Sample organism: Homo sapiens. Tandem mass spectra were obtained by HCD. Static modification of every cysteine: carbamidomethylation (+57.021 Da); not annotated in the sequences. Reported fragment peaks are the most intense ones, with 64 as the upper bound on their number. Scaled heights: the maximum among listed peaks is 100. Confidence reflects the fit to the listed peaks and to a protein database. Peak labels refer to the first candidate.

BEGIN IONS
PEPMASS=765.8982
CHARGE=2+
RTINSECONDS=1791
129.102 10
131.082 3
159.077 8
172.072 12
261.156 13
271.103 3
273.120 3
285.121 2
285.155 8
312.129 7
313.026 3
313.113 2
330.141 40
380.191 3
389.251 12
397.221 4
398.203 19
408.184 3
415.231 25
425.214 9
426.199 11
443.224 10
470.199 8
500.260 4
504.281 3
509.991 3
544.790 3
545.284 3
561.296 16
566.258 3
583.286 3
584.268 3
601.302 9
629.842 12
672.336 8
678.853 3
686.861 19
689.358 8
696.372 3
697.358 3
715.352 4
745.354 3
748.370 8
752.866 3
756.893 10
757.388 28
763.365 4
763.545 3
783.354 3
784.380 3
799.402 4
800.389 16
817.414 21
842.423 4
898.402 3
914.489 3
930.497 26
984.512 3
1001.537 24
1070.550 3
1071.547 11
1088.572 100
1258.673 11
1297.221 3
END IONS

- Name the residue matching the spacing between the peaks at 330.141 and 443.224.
  Gap 113.083: leucine or isoleucine (L/I), residue mass 113.084.

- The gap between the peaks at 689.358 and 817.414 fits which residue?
  Difference 128.056, in line with glutamine (Q) (residue mass 128.059).

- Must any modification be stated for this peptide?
  Nope.

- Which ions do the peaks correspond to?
  y2+ +NK 261.156 | y3+ +K 389.251 | y4+ +D 504.281 | y5+ +G 561.296 | y6+ +Q 689.358 | y7+ +Q 817.414 | y8+ +I 930.497 | y9+ +A 1001.537 | y10+ +S 1088.572 | y10++ 544.790 | y12+ +GI 1258.673 | y12++ 629.842 | y13++ +N 686.861 | b2+ +SA 159.077 | b3+ +N 273.120 | b4+ +G 330.141 | b5+ +I 443.224 | y1-H2O+ 129.102 | y6-NH3+ 672.336 | y7-H2O+ 799.402 | y7-NH3+ 800.389 | y9-NH3+ 984.512 | y10-H2O+ 1070.550 | y10-NH3+ 1071.547 | b4-H2O+ 312.129 | b4-NH3+ 313.113 | b5-H2O+ 425.214 | b5-NH3+ 426.199 | b7-H2O+ 583.286 | b7-NH3+ 584.268 | b8-H2O+ 696.372 | b8-NH3+ 697.358 | a2+ 131.082 | a5+ 415.231 | p-H2O++ 756.893 | p-NH3++ 757.388 | int NG 172.072 | int NGI 285.155

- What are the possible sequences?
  {"SANGISAIQQGDKNK": "confident"}

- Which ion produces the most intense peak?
  Peak m/z 1088.572 -> y10+: the last 10 residues (SAIQQGDKNK), charge 1+.

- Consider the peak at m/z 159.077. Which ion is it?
  The peak at m/z 159.077 comes from b2+, that is, the first 2 residues (SA), charge 1+.

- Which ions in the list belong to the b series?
  b2, b3, b4 and b5.